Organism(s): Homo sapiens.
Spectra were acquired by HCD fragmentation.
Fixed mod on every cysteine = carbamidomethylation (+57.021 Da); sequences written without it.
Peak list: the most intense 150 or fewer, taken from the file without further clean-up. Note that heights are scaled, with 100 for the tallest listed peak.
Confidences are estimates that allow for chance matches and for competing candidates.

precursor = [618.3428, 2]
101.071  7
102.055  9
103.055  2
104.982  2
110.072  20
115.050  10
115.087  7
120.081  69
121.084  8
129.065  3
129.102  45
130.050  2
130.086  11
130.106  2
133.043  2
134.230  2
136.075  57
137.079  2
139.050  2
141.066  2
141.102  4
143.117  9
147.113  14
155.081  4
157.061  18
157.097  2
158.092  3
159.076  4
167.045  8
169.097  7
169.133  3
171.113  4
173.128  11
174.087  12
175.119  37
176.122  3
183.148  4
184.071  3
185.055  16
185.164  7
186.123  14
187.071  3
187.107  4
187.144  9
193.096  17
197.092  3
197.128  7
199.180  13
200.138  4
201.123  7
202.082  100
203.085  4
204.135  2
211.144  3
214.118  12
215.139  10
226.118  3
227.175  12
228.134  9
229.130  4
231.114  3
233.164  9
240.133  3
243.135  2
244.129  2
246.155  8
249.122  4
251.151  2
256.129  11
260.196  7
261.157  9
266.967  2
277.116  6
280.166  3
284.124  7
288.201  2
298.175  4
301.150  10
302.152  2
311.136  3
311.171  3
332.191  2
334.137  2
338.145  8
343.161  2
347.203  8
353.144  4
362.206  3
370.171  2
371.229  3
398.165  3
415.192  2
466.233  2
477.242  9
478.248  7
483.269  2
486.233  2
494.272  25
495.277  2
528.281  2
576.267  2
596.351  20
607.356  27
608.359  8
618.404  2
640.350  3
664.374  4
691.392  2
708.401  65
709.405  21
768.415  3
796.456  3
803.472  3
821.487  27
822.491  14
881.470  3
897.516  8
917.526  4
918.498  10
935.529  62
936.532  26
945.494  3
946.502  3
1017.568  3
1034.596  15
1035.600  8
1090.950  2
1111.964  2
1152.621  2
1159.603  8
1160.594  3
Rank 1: SNVNLTIFTAR
Probability correct: 99%
Molecular formula: C54H90N16O17
Explained intensity: 58%
Bond coverage: 9 of 10
Stretches of unproven order: S1-N2
Assigned peaks: y1+ 175.119; y2+ 246.155; y3+ 347.203; y4+ 494.272; y5+ 607.356; y6+ 708.401; y7+ 821.487; y8+ 935.529; y9+ 1034.596; b2+ 202.082; b3+ 301.150; b4+ 415.192; b5+ 528.281; y1-NH3+ 158.092; y2-NH3+ 229.130; y4-NH3+ 477.242; y7-H2O+ 803.472; y8-H2O+ 917.526; y8-NH3+ 918.498; y9-NH3+ 1017.568; b2-H2O+ 184.071; b2-NH3+ 185.055; b3-NH3+ 284.124; b4-NH3+ 398.165; a2+ 174.087; internal NV-CO 186.123; internal LT-CO 187.144; internal LT-H2O 197.128; internal NL-CO 200.138; internal NV 214.118; internal LT 215.139; internal NL 228.134; internal FT-H2O 231.114; internal IF-CO 233.164; internal FT 249.122; internal IF 261.157; internal TIF 362.206; imm F 120.081; imm F isotope 121.084; y1+ isotope 176.122; b2+ isotope 203.085; b3+ isotope 302.152; y4+ isotope 495.277; y5+ isotope 608.359; y6+ isotope 709.405; y7+ isotope 822.491; y8+ isotope 936.532; y9+ isotope 1035.600